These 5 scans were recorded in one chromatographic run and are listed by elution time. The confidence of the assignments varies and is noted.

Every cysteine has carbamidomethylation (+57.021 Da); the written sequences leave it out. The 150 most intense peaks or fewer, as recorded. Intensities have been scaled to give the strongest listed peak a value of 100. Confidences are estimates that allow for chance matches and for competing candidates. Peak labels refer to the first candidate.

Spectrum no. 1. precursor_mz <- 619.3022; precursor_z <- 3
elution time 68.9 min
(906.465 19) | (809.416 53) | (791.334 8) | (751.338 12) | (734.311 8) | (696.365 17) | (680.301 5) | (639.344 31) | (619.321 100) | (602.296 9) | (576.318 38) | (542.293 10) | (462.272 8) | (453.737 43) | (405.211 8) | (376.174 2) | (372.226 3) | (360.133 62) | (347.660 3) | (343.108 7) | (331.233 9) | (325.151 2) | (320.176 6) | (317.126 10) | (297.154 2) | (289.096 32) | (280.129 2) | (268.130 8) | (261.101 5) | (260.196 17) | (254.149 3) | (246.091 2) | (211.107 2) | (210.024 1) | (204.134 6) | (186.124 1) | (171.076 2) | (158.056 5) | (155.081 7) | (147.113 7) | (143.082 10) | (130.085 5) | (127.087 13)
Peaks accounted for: 147.113 y1 +K | 204.134 y2 +G | 542.293 y6 | 639.344 y7 +P | 320.176 y7²⁺ | 696.365 y8 +G | 809.416 y9 +P[+15.9949] | 405.211 y9²⁺ | 906.465 y10 +P | 453.737 y10²⁺ | 254.149 b3 +VGP | 130.085 y1-NH3 | 186.124 y2-H2O | 127.087 GP-CO internal | 143.082 P[+15.9949]G-CO internal | 155.081 GP internal | 171.076 P[+15.9949]G internal | 211.107 PP[+15.9949] internal | 268.130 GPP[+15.9949] internal | 325.151 GPP[+15.9949]G internal
Assignment: VGPP[+15.9949]GSNGNPGPP[+15.9949]GPPGPSGK (very weak) or VGPPGSNGNP[+15.9949]GPP[+15.9949]GPPGPSGK (very weak)
The doubt is over which residue is modified.
Neutral mass: 1854.885 Da

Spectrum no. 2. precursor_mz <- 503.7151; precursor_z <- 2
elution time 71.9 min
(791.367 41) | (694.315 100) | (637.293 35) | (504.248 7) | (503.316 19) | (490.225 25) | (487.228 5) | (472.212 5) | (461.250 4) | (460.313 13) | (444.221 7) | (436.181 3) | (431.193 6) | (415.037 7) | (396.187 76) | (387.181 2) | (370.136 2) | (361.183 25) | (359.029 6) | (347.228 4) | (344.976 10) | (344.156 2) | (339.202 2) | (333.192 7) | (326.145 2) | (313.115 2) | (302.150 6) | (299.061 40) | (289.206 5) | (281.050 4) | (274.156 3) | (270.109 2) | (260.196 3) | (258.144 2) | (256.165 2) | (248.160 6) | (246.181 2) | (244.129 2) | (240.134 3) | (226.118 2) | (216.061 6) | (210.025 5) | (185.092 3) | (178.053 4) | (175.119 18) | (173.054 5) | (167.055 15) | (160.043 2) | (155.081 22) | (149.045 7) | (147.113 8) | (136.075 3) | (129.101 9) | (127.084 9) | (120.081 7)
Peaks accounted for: 175.119 y1 +R | 361.183 y3 +GE | 490.225 y4 +E | 637.293 y5 +F | 694.315 y6 +G | 791.367 y7 +P | 396.187 y7²⁺ | 216.061 b2 +[+43.0058]-GD | 313.115 b3 +P | 370.136 b4 +G | 344.156 y3-NH3 | 472.212 y4-H2O | 387.181 y7-H2O²⁺ | 155.081 PG internal | 270.109 DPG internal | 302.150 PGF internal | 431.193 PGFE internal | 120.081 F immonium
Assignment: [+43.0058]-GDPGFEGER (strong)
Calculated mass: 1005.4152 Da
Species: Homo sapiens
Neutral mass: 1005.416 Da

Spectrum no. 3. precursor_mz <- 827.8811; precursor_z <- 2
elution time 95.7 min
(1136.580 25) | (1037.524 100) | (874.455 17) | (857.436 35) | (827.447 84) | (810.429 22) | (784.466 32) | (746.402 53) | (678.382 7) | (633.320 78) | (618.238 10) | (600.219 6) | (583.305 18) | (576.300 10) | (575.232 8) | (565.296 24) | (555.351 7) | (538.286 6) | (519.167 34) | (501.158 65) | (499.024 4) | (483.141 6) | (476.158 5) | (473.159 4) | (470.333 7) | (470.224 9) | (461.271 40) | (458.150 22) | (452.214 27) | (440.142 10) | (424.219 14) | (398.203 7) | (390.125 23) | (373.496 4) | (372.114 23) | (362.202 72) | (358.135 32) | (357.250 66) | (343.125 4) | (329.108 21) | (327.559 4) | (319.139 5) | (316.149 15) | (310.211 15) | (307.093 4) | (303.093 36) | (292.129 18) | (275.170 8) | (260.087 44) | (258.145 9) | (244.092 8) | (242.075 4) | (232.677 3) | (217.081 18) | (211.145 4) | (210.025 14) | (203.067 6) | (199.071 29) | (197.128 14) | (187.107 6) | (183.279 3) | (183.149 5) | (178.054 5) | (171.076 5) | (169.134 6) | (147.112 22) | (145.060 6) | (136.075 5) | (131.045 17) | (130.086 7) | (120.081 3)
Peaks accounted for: 147.112 y1 +K | 275.170 y2 +Q | 362.202 y3 +S | 461.271 y4 +V | 576.300 y5 +D | 633.320 y6 +G | 746.402 y7 +L | 874.455 y8 +Q | 1037.524 y9 +Y | 131.045 b1 +[+43.0058]-S | 303.093 b3 +GD | 390.125 b4 +S | 519.167 b5 +E | 618.238 b6 +V | 130.086 y1-NH3 | 258.145 y2-NH3 | 857.436 y8-NH3 | 372.114 b4-H2O | 501.158 b5-H2O | 600.219 b6-H2O | 187.107 VS internal | 199.071 SE-H2O internal | 203.067 DS internal | 217.081 SE internal | 242.075 GDS-H2O internal | 260.087 GDS internal | 292.129 YQ internal | 316.149 SEV internal | 136.075 Y immonium
Assignment: [+43.0058]-SGDSEVYQLGDVSQK (moderate)
Neutral mass: 1653.748 Da

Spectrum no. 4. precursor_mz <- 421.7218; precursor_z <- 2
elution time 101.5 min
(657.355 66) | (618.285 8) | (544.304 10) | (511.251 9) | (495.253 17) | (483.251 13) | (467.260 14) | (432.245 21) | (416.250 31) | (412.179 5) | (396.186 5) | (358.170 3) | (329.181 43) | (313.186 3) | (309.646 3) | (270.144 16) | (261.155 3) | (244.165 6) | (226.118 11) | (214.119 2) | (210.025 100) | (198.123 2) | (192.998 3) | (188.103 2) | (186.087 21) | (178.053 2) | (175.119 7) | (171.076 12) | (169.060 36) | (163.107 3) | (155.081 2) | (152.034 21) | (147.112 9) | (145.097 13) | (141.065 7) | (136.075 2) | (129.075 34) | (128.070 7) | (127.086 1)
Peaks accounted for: 147.112 y1 +K | 416.250 y4 +P[+15.9949]GV | 544.304 y6 +GA | 657.355 y7 +P[+15.9949] | 329.181 y7²⁺ | 186.087 b2 +GQ | 169.060 b2-NH3 | 270.144 P[+15.9949]GV internal | 412.179 P[+15.9949]GAP[+15.9949]G internal | 511.251 P[+15.9949]GAP[+15.9949]GV internal
Assignment: GQP[+15.9949]GAP[+15.9949]GVK (weak)
Neutral mass: 841.429 Da

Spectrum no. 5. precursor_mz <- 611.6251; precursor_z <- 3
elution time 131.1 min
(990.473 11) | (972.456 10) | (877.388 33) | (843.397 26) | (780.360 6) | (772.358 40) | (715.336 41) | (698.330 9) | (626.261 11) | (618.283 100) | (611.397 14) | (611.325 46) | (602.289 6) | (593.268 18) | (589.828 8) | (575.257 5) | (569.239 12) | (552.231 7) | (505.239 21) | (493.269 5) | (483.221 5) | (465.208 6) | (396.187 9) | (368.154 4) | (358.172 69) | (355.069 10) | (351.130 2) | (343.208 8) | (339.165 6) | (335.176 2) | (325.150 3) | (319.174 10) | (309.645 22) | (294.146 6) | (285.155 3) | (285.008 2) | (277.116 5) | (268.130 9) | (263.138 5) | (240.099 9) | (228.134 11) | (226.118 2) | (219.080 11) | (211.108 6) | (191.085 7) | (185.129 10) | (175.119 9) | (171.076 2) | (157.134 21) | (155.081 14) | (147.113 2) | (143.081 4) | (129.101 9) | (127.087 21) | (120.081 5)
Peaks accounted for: 175.119 y1 +R | 319.174 y3 +SG | 505.239 y5 +GE | 618.283 y6 +P[+15.9949] | 309.645 y6²⁺ | 715.336 y7 +P | 358.172 y7²⁺ | 772.358 y8 +G | 843.397 y9 +A | 155.081 b2 +GP | 268.130 b3 +P[+15.9949] | 325.150 b4 +G | 569.239 b6 +PM[+15.9949] | 626.261 b7 +G | 877.388 b10 +PPG | 990.473 b11 +L | 972.456 b11-H2O | 127.087 a2 | 143.081 P[+15.9949]G-CO internal | 157.134 LA-CO internal | 171.076 P[+15.9949]G internal | 185.129 LA internal | 211.108 PP[+15.9949] internal | 226.118 AGP internal | 339.165 AGPP[+15.9949] internal
Assignment: GPP[+15.9949]GPM[+15.9949]GPPGLAGPP[+15.9949]GESGR (very weak) or GPP[+15.9949]GP[+15.9949]MGPPGLAGPP[+15.9949]GESGR (very weak)
The doubt is over which residue is modified.
Neutral mass: 1831.853 Da

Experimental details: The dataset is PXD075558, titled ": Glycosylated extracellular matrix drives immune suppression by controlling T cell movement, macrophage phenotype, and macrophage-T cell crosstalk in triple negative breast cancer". The biological source of the sample is Homo sapiens. The sample was digested using trypsin. MS/MS acquired on Q Exactive.